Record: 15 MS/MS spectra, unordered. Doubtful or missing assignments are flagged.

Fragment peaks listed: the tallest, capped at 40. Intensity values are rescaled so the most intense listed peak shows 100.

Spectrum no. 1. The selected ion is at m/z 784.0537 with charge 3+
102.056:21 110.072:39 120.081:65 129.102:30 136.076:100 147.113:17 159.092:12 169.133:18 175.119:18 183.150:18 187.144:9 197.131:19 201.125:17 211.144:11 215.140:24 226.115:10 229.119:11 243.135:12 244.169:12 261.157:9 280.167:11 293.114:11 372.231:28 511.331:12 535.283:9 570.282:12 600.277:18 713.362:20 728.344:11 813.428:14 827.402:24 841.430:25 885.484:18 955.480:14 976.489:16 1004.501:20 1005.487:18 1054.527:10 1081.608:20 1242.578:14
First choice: GRWPGSSLYYEVEILSHDNK
Confidence: 90%
Competing matches: none
Elemental formula: C106H156N28O33
Observed mass: 2349.139 Da
Stretches of unproven order: G1-S7, Y10-V12, E13-I14, S16-D18
Ions assigned:
| m/z | ion |
|---|---|
| 102.056 | E immonium |
| 110.072 | H immonium |
| 129.102 | y1-H2O |
| 136.076 | Y immonium |
| 147.113 | y1 |
| 159.092 | W immonium |
| 261.157 | y2 |
| 600.277 | y5 |
| 713.362 | y6 |
| 728.344 | b7 |
| 841.430 | b8 |
| 955.480 | y8 |
| 1004.501 | b9 |

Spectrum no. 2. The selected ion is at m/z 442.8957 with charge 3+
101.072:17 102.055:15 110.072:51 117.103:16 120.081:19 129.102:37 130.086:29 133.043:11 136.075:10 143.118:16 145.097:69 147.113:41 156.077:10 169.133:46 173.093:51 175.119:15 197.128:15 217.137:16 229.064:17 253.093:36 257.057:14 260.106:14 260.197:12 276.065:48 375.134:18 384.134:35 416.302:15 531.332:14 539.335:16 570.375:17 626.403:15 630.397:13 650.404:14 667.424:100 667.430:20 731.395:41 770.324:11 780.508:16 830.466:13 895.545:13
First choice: LMDHVGTEPSIK
Confidence: 90%
Competing matches: none
Elemental formula: C57H95N15O19S
Observed mass: 1325.665 Da
Stretches of unproven order: L1-H4, G6-S10
Ions assigned:
| m/z | ion |
|---|---|
| 102.055 | E immonium |
| 110.072 | H immonium |
| 129.102 | y1-H2O |
| 130.086 | y1-NH3 |
| 147.113 | y1 |
| 217.137 | a2 |
| 260.197 | y2 |
| 384.134 | int(MDH) |
| 731.395 | y7 |
| 830.466 | y8 |

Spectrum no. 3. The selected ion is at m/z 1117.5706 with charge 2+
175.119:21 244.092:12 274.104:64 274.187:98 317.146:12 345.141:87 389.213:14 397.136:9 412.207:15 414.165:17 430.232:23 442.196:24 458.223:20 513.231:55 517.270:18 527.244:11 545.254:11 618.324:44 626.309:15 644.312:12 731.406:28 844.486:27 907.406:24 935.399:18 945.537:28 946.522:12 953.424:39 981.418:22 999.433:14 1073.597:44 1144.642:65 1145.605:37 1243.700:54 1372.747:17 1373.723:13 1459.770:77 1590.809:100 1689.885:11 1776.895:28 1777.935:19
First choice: TGDAISVMSEVAQTLLTQDVR
Confidence: 99%
Competing matches: none
Elemental formula: C93H160N26O35S
Observed mass: 2233.127 Da
Stretches of unproven order: T1-D3
Ions assigned:
| m/z | ion |
|---|---|
| 175.119 | y1 |
| 244.092 | int(QD) |
| 274.104 | b3 |
| 274.187 | y2 |
| 317.146 | a4 |
| 345.141 | b4 |
| 389.213 | y3 |
| 430.232 | a5 |
| 458.223 | b5 |
| 517.270 | y4 |
| 527.244 | b6-H2O |
| 545.254 | b6 |
| 618.324 | y5 |
| 626.309 | b7-H2O |
| 731.406 | y6 |
| 844.486 | y7 |
| 945.537 | y8 |
| 1073.597 | y9 |
| 1144.642 | y10 |
| 1243.700 | y11 |
| 1372.747 | y12 |
| 1459.770 | y13 |
| 1590.809 | y14 |
| 1689.885 | y15 |
| 1776.895 | y16 |

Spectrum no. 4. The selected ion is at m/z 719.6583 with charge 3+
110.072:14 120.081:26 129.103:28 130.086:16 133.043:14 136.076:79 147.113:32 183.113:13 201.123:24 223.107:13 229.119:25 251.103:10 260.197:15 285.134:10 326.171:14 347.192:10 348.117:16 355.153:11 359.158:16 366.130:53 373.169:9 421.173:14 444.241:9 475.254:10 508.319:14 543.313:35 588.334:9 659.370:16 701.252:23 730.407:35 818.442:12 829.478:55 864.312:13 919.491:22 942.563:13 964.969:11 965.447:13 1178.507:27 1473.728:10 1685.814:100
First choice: HFDGEDYTC(+57.02)ITFQPDLAK
Confidence: 90%
Competing matches: none
Elemental formula: C96H137N23O32S
Observed mass: 2155.953 Da
Stretches of unproven order: H1-F2, D3-D6, T8-I10, F12-Q13, P14-A17
Ions assigned:
| m/z | ion |
|---|---|
| 110.072 | H immonium |
| 120.081 | F immonium |
| 129.103 | y1-H2O |
| 130.086 | y1-NH3 |
| 133.043 | C(cam) immonium |
| 136.076 | Y immonium |
| 147.113 | y1 |
| 201.123 | y2-NH3 |
| 285.134 | b2 |
| 326.171 | int(PDL) |
| 543.313 | y5 |
| 701.252 | b6 |
| 818.442 | y7 |
| 864.312 | b7 |
| 919.491 | y8 |

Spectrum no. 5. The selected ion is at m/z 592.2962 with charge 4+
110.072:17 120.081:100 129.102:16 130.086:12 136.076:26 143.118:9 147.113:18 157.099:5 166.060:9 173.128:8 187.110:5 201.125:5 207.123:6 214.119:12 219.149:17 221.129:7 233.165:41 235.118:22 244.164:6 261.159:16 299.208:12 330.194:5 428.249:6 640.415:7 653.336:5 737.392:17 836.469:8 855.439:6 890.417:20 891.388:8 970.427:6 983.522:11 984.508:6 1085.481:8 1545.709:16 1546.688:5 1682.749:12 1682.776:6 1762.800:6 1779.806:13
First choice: IFVGGIPHNC(+57.02)GETELREYFK
Confidence: 90%
Competing matches: none
Elemental formula: C107H160N28O31S
Observed mass: 2365.156 Da
Stretches of unproven order: I1-F2, V3-I6, N9-T13, E14-F19
Ions assigned:
| m/z | ion |
|---|---|
| 110.072 | H immonium |
| 120.081 | F immonium |
| 129.102 | y1-H2O |
| 130.086 | y1-NH3 |
| 136.076 | Y immonium |
| 147.113 | y1 |
| 207.123 | int(PH-CO) |
| 214.119 | int(VGG) |
| 233.165 | a2 |
| 235.118 | int(PH) |
| 261.159 | b2 |
| 890.417 | y14²⁺ |
| 984.508 | y7 |
| 1545.709 | y12 |
| 1682.749 | y13 |
| 1762.800 | y14-NH3 |
| 1779.806 | y14 |

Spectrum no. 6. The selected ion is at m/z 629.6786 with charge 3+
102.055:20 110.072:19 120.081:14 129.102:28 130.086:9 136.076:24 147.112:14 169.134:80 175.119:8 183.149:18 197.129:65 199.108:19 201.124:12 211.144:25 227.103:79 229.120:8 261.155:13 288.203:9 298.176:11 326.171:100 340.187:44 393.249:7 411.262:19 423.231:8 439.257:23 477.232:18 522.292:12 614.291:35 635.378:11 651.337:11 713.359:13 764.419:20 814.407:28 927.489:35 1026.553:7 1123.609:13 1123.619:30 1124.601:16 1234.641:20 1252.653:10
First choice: LPEVPVEPVLTVHSENK
Confidence: 99%
Competing matches: none
Elemental formula: C85H139N21O27
Observed mass: 1886.014 Da
Stretches of unproven order: L1-P2, P5-V6, S14-E15
Ions assigned:
| m/z | ion |
|---|---|
| 102.055 | E immonium |
| 110.072 | H immonium |
| 129.102 | y1-H2O |
| 130.086 | y1-NH3 |
| 147.112 | y1 |
| 183.149 | a2 |
| 211.144 | b2 |
| 261.155 | y2 |
| 326.171 | int(PEV) |
| 340.187 | b3 |
| 411.262 | a4 |
| 439.257 | b4 |
| 477.232 | y4 |
| 522.292 | int(PEVPV) |
| 614.291 | y5 |
| 635.378 | b6 |
| 651.337 | int(PEVPVE) |
| 713.359 | y6 |
| 764.419 | b7 |
| 814.407 | y7 |
| 927.489 | y8 |
| 1026.553 | y9 |
| 1123.609 | y10 |
| 1234.641 | y11-H2O |
| 1252.653 | y11 |

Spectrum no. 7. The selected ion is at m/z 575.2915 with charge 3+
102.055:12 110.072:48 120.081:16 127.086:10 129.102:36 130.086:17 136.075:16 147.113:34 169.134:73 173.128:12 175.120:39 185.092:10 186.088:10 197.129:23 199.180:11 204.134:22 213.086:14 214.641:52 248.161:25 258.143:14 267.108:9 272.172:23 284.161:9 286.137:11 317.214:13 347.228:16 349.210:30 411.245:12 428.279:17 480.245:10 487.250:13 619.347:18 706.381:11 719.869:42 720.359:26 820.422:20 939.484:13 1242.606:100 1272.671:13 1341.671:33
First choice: DGIPVSSEAERHELGK
Confidence: 90%
Competing matches: none
Elemental formula: C72H118N22O27
Observed mass: 1722.853 Da
Stretches of unproven order: D1-I3, S6-E8, A9-E13
Ions assigned:
| m/z | ion |
|---|---|
| 102.055 | E immonium |
| 110.072 | H immonium |
| 129.102 | y1-H2O |
| 130.086 | y1-NH3 |
| 147.113 | y1 |
| 204.134 | y2 |
| 258.143 | a3 |
| 284.161 | int(PVS) |
| 286.137 | b3 |
| 317.214 | y3 |
| 480.245 | y13³⁺ |
| 719.869 | y13²⁺ |
| 939.484 | y8 |
| 1242.606 | y11 |
| 1341.671 | y12 |

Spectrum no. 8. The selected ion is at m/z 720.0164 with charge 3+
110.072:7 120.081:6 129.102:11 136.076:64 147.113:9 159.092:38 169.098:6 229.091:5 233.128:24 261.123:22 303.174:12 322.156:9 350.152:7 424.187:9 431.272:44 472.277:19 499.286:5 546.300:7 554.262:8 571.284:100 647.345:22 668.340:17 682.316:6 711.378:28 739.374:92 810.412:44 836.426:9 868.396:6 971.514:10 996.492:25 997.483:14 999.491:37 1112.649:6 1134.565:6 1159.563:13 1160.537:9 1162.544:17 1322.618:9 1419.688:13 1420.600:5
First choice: REGIDPAPYYWYTDQRK
Confidence: 99%
Competing matches: none
Elemental formula: C99H140N26O29
Observed mass: 2157.027 Da
Stretches of unproven order: R1-D5, Q15-R16
Ions assigned:
| m/z | ion |
|---|---|
| 129.102 | y1-H2O |
| 136.076 | Y immonium |
| 147.113 | y1 |
| 159.092 | W immonium |
| 169.098 | int(PA) |
| 233.128 | int(PY-CO) |
| 261.123 | int(PY) |
| 322.156 | int(YW-CO) |
| 350.152 | int(YW) |
| 424.187 | int(PYY) |
| 431.272 | y3 |
| 546.300 | y4 |
| 554.262 | b5-NH3 |
| 571.284 | b5 |
| 647.345 | y5 |
| 668.340 | b6 |
| 711.378 | a7 |
| 739.374 | b7 |
| 810.412 | y6 |
| 836.426 | b8 |
| 996.492 | y7 |
| 999.491 | b9 |
| 1134.565 | a10 |
| 1159.563 | y8 |
| 1162.544 | b10 |
| 1322.618 | y9 |

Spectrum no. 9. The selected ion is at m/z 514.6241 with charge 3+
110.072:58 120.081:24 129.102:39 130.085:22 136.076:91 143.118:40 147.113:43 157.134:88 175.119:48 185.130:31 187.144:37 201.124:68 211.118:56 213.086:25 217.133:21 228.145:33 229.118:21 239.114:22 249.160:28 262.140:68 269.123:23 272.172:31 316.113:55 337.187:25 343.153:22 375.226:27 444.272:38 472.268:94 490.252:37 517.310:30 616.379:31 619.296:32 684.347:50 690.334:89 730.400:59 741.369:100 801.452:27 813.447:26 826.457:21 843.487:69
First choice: ALYLTHLAYHLAR
Confidence: 90%
Competing matches: none
Elemental formula: C73H112N20O17
Observed mass: 1540.850 Da
Stretches of unproven order: A1-L2, Y3-H6, A8-A12
Ions assigned:
| m/z | ion |
|---|---|
| 110.072 | H immonium |
| 136.076 | Y immonium |
| 157.134 | a2 |
| 175.119 | y1 |
| 185.130 | b2 |
| 228.145 | y2-H2O |
| 730.400 | y6 |
| 826.457 | y7-NH3 |
| 843.487 | y7 |

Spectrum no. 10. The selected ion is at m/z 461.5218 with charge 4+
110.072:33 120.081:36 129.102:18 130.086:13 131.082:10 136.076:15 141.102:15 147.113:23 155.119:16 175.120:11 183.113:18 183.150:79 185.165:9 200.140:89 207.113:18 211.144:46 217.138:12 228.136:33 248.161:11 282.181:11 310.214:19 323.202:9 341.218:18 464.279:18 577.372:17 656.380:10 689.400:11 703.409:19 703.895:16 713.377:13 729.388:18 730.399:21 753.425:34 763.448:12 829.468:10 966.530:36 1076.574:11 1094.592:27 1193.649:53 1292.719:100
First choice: NLLPIVVQHVAGSSRPR
Confidence: 99%
Competing matches: none
Elemental formula: C81H139N27O22
Observed mass: 1842.058 Da
Stretches of unproven order: N1-L2, A11-P16
Ions assigned:
| m/z | ion |
|---|---|
| 110.072 | H immonium |
| 175.120 | y1 |
| 183.150 | int(LP-CO) |
| 200.140 | a2 |
| 211.144 | int(LP) |
| 228.136 | b2 |
| 310.214 | int(PIV) |
| 341.218 | b3 |
| 656.380 | b13-NH3²⁺ |
| 703.409 | y13²⁺ |
| 713.377 | y7-NH3 |
| 730.399 | y7 |
| 829.468 | y8 |
| 966.530 | y9 |
| 1076.574 | y10-H2O |
| 1094.592 | y10 |
| 1193.649 | y11 |
| 1292.719 | y12 |

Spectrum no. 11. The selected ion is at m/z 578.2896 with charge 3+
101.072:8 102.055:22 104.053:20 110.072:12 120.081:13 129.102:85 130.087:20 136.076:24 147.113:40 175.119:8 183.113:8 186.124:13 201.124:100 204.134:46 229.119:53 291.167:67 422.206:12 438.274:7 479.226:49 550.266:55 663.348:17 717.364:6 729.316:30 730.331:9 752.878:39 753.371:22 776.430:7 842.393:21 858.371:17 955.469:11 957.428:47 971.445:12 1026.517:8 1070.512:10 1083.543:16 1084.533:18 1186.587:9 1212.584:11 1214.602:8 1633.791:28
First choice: VEAQEREDILAGMSGK
Confidence: 99%
Competing matches: none
Elemental formula: C71H121N21O27S
Observed mass: 1731.847 Da
Stretches of unproven order: Q4-E7
Ions assigned:
| m/z | ion |
|---|---|
| 101.072 | Q immonium |
| 102.055 | E immonium |
| 104.053 | M immonium |
| 129.102 | y1-H2O |
| 130.087 | y1-NH3 |
| 147.113 | y1 |
| 186.124 | y2-H2O |
| 201.124 | a2 |
| 204.134 | y2 |
| 229.119 | b2 |
| 291.167 | y3 |
| 422.206 | y4 |
| 479.226 | y5 |
| 550.266 | y6 |
| 663.348 | y7 |
| 717.364 | y13²⁺ |
| 752.878 | y14²⁺ |
| 776.430 | y8 |
| 842.393 | b7 |
| 957.428 | b8 |
| 1070.512 | b9 |
| 1633.791 | y15 |

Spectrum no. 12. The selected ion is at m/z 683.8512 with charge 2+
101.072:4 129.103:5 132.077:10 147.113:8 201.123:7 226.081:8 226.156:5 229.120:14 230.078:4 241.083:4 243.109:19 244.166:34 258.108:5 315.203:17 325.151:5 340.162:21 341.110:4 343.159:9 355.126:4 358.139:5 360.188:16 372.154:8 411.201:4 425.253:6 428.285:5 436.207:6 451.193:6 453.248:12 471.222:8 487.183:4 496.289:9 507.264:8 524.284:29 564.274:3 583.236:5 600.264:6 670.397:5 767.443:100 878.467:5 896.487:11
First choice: QNEVEIPSPTPR
Confidence: 85%
Competing matches: none
Elemental formula: C58H95N17O21
Observed mass: 1365.688 Da
Stretches of unproven order: Q1-N2, I6-R12
Ions assigned:
| m/z | ion |
|---|---|
| 101.072 | a1 |
| 201.123 | int(EV-CO) |
| 226.081 | b2-NH3 |
| 229.120 | int(EV) |
| 243.109 | b2 |
| 355.126 | b3-NH3 |
| 372.154 | b3 |
| 453.248 | y4-NH3 |
| 471.222 | b4 |
| 583.236 | b5-NH3 |
| 600.264 | b5 |
| 767.443 | y7 |
| 896.487 | y8 |

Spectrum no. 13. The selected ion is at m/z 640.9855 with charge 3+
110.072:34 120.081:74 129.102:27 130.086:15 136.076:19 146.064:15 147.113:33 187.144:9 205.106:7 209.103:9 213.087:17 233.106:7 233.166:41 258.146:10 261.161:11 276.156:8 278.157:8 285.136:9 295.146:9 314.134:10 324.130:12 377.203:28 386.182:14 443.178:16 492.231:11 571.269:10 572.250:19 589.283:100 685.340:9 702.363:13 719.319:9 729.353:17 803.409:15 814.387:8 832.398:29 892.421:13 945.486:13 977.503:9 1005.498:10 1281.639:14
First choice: KSHSSPSLHQDEAPTTAK
Confidence: 60%
Competing matches: FSSSHLEAIEKAQSEEK isolated at M+1, probability 5%
More than one peptide fits the precursor and some of the fragments.
Observed mass: 1919.935 Da
Ions assigned (first sequence):
| m/z | ion |
|---|---|
| 110.072 | H immonium |
| 129.102 | y1-H2O |
| 130.086 | y1-NH3 |
| 147.113 | y1 |
| 814.387 | y8-H2O |
| 832.398 | y8 |

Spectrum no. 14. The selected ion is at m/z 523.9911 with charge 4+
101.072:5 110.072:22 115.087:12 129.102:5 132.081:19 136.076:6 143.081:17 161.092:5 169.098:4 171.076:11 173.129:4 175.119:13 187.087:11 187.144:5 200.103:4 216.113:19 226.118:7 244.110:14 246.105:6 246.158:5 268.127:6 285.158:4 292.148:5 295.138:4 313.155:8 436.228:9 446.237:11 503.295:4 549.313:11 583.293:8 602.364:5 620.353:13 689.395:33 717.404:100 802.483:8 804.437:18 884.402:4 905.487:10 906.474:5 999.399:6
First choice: GWLSQHTGNLDGEDHAAER
Confidence: 90%
Competing matches: none
Elemental formula: C87H129N29O32
Observed mass: 2091.935 Da
Stretches of unproven order: G1-W2, L3-L10, G12-D14, A16-E18
Ions assigned:
| m/z | ion |
|---|---|
| 101.072 | Q immonium |
| 110.072 | H immonium |
| 175.119 | y1 |
| 216.113 | a2 |
| 244.110 | b2 |
| 285.158 | int(GNL) |
| 292.148 | y5²⁺ |
| 446.237 | y4 |
| 583.293 | y5 |
| 884.402 | y8 |
| 999.399 | y9 |

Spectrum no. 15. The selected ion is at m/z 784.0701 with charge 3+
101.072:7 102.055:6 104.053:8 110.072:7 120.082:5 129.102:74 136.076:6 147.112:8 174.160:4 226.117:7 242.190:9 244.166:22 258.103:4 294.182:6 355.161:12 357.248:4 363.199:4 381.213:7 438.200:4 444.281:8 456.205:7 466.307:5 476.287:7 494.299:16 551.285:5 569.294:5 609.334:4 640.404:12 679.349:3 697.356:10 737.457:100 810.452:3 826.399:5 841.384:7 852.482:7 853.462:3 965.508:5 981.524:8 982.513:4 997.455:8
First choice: LKPQETLQENGMEDPPVSLPK
Confidence: 90%
Competing matches: none
Elemental formula: C102H168N26O35S
Observed mass: 2349.188 Da
Stretches of unproven order: L1-K2, P3-M12, P16-V17
Ions assigned:
| m/z | ion |
|---|---|
| 101.072 | Q immonium |
| 102.055 | E immonium |
| 104.053 | M immonium |
| 129.102 | y1-H2O |
| 147.112 | y1 |
| 226.117 | int(PQ) |
| 242.190 | b2 |
| 244.166 | y2 |
| 294.182 | int(PPV) |
| 355.161 | int(PQE) |
| 357.248 | y3 |
| 381.213 | int(PPVS) |
| 444.281 | y4 |
| 456.205 | int(PQET) |
| 494.299 | int(PPVSL) |
| 569.294 | int(PQETL) |
| 640.404 | y6 |
| 697.356 | int(PQETLQ) |
| 737.457 | y7 |
| 852.482 | y8 |
| 981.524 | y9 |

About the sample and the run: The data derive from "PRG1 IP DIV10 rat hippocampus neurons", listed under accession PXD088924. Sample from Rattus norvegicus. Enzyme: trypsin. Acquired on Q Exactive HF-X. Processing: isotope clusters collapsed and converted to charge 1; other peaks left as measured.